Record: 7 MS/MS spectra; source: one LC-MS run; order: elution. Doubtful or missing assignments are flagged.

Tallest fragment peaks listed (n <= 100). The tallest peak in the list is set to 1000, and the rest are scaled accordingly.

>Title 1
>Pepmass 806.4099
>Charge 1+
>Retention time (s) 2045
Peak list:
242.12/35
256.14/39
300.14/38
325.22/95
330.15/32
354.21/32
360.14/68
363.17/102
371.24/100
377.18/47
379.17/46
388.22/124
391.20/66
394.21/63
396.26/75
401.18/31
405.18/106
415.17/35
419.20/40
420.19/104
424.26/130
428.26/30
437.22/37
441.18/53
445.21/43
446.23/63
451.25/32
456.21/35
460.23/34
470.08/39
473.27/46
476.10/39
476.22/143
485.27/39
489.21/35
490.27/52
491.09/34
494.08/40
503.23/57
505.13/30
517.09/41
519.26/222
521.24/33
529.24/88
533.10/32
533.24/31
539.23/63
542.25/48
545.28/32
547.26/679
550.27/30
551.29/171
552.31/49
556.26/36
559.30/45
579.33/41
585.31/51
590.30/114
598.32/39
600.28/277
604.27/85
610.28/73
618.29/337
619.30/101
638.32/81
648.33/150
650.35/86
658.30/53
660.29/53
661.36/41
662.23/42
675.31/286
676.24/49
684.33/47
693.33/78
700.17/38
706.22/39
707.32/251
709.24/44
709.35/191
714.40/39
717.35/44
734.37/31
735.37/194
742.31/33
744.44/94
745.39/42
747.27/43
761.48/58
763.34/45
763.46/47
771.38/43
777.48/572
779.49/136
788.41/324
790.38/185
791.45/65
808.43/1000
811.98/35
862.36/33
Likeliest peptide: APSYGAAGL [0.99]
Peak annotations: 256.14 b3, 363.17 int(YGAA), 379.17 int(SYGA), 388.22 y5, 391.20 a4, 401.18 b4-H2O, 405.18 int(PSYG), 419.20 b4, 476.22 b5, 519.26 a6, 529.24 b6-H2O, 547.26 b6, 551.29 y6, 590.30 a7, 600.28 b7-H2O, 618.29 b7, 619.30 b7 isotope, 638.32 y7, 675.31 b8, 717.35 y8-H2O, 735.37 y8, 788.41 precursor-H2O

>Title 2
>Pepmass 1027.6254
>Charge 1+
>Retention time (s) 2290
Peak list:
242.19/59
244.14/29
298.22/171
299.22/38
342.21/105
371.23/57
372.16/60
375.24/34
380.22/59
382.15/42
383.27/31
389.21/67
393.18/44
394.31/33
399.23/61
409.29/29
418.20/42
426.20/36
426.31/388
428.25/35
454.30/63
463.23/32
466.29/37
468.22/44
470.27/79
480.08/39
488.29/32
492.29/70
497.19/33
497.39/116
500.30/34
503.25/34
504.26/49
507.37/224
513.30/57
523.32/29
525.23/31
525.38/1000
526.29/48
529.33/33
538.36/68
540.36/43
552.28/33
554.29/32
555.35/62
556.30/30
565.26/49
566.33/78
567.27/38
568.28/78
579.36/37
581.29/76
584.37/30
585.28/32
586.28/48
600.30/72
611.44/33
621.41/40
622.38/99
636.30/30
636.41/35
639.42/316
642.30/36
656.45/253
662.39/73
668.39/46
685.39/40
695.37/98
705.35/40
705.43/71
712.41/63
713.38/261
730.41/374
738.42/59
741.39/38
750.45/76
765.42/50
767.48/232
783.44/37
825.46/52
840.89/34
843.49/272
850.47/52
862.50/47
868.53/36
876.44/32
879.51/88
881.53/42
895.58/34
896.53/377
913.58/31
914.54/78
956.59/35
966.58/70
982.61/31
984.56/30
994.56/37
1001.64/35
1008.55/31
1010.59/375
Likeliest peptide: ALLKVNQEL [0.99]
Peak annotations: 242.19 int(LK), 298.22 b3, 299.22 b3 isotope, 342.21 int(KVN), 372.16 int(NQE), 389.21 y3, 409.29 b4-NH3, 426.31 b4, 470.27 int(KVNQ), 497.39 a5, 503.25 y4, 507.37 b5-H2O, 525.38 b5, 585.28 y5-NH3, 611.44 a6, 621.41 b6-H2O, 622.38 b6-NH3, 639.42 b6, 712.41 y6-H2O, 713.38 y6-NH3, 730.41 y6, 750.45 b7-NH3, 767.48 b7, 843.49 y7, 868.53 a8, 879.51 b8-NH3, 896.53 b8, 956.59 y8, 1010.59 precursor-NH3

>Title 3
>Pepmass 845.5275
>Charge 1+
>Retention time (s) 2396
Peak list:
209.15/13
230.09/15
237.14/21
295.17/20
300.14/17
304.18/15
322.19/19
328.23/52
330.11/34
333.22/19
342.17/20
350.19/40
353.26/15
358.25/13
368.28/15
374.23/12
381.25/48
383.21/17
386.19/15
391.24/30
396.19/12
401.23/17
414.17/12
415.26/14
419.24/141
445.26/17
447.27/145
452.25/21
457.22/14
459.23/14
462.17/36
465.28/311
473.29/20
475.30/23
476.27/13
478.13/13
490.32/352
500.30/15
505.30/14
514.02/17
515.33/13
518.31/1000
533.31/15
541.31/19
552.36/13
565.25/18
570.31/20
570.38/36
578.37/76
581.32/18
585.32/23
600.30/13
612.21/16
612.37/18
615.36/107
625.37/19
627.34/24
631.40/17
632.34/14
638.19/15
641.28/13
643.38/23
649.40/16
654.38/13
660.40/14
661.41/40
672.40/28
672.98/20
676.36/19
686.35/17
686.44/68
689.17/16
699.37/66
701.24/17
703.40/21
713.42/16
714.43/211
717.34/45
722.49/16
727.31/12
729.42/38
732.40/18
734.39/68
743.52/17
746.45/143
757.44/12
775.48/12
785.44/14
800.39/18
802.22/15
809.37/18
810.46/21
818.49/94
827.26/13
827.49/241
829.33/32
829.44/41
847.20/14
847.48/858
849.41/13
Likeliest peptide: VPAIHPVL [0.99]
Peak annotations: 322.19 int(AIH), 328.23 y3, 353.26 a4, 381.25 b4, 419.24 int(PAIH), 447.27 y4-H2O, 465.28 y4, 490.32 a5, 500.30 b5-H2O, 518.31 b5, 578.37 y5, 615.36 b6, 649.40 y6, 686.44 a7, 714.43 b7, 746.45 y7

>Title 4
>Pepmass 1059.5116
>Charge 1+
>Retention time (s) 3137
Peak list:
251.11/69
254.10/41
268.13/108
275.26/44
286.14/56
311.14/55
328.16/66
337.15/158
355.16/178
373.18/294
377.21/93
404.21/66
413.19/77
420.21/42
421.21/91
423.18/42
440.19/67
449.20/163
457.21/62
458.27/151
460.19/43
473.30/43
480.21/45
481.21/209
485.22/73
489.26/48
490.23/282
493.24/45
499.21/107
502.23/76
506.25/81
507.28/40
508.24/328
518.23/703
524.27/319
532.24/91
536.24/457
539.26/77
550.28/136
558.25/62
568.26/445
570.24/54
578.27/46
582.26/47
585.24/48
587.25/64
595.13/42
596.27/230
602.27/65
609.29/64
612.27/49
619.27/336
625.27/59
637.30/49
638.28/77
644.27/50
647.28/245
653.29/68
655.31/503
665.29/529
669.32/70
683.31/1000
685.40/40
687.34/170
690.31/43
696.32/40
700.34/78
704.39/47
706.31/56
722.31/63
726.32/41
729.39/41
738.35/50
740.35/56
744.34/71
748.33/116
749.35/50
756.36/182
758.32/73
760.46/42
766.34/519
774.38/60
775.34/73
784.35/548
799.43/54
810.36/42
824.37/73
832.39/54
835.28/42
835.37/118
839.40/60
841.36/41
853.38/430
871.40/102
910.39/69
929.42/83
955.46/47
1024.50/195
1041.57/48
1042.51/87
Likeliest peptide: SPTSYFTSGL [0.99]
Peak annotations: 286.14 b3, 311.14 int(YF), 373.18 b4, 377.21 y4, 449.20 int(PTSY), 506.25 y5-H2O, 508.24 a5, 518.23 b5-H2O, 524.27 y5, 536.24 b5, 596.27 int(PTSYF), 655.31 a6, 665.29 b6-H2O, 669.32 y6-H2O, 683.31 b6, 687.34 y6, 756.36 y7-H2O, 766.34 b7-H2O, 774.38 y7, 784.35 b7, 853.38 b8-H2O, 871.40 b8, 910.39 b9-H2O, 1042.51 precursor-NH3

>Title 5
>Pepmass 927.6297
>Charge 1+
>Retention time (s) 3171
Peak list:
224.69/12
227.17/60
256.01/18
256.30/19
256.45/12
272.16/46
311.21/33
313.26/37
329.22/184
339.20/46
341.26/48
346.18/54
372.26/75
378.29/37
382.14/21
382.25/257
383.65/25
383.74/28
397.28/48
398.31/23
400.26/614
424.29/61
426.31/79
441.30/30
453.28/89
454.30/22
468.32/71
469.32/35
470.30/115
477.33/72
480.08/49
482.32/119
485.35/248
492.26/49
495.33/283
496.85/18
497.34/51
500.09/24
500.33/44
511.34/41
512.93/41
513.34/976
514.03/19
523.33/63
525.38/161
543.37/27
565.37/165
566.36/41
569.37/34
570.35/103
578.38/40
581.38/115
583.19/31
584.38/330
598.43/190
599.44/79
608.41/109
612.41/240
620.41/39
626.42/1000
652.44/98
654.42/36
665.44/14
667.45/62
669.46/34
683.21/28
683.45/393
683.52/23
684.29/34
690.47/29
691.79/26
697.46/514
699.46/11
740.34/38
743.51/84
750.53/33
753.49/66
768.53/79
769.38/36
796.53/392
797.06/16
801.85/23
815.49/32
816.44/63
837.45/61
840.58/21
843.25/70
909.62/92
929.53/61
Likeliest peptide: TVKAIAIVI [0.75]; or ALSKIIAVL [0.10]
Another sequence also explains some of the peaks.
Peak annotations for the first candidate: 329.22 b3, 372.26 a4, 382.25 b4-H2O, 397.28 y4-H2O, 400.26 b4, 485.35 a5, 495.33 b5-H2O, 513.34 b5, 566.36 b6-H2O, 584.38 b6, 669.46 a7, 697.46 b7, 768.53 a8, 796.53 b8, 909.62 precursor-H2O

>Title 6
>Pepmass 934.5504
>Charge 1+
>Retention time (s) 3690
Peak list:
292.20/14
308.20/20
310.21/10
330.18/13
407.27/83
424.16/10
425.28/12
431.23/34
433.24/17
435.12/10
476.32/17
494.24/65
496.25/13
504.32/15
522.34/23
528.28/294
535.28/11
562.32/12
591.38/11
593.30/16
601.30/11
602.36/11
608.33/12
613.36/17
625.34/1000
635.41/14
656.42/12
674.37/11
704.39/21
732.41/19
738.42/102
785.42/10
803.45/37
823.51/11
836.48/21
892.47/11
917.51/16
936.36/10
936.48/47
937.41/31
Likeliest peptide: VPLPPPMAI [0.99]
Peak annotations: 308.20 int(PLP), 310.21 b3, 407.27 b4, 431.23 y4, 494.24 int(PPPMA), 504.32 b5, 528.28 y5, 625.34 y6, 732.41 b7, 738.42 y7, 803.45 b8, 917.51 precursor-NH3

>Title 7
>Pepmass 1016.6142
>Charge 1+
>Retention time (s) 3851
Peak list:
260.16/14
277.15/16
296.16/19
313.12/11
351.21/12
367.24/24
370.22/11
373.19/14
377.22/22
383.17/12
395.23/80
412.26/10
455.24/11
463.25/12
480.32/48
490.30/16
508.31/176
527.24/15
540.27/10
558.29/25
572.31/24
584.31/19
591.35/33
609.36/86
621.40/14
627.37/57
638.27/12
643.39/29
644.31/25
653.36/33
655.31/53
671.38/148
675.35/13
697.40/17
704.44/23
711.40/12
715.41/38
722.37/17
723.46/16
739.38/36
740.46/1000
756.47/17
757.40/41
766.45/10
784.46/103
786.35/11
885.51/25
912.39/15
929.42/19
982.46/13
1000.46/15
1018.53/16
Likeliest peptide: YLPPTVITI [0.99]
Peak annotations: 277.15 b2, 296.16 int(PPT), 395.23 int(PPTV), 508.31 int(PPTVI), 572.31 b5, 609.36 int(PPTVIT), 643.39 y6, 653.36 b6-H2O, 671.38 b6, 740.46 y7, 756.47 a7, 766.45 b7-H2O, 784.46 b7, 885.51 b8

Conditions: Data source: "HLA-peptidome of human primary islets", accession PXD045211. Sample: Homo sapiens. Experimental condition: material: pancreatic islets; clinical group: non-diabetic donor; treatment: none (untreated); extract: HLA class I-bound peptides (W6/32 immunoprecipitation). Was there a digestion step? No, the peptides were measured without protease treatment. Instrument: timsTOF SCP.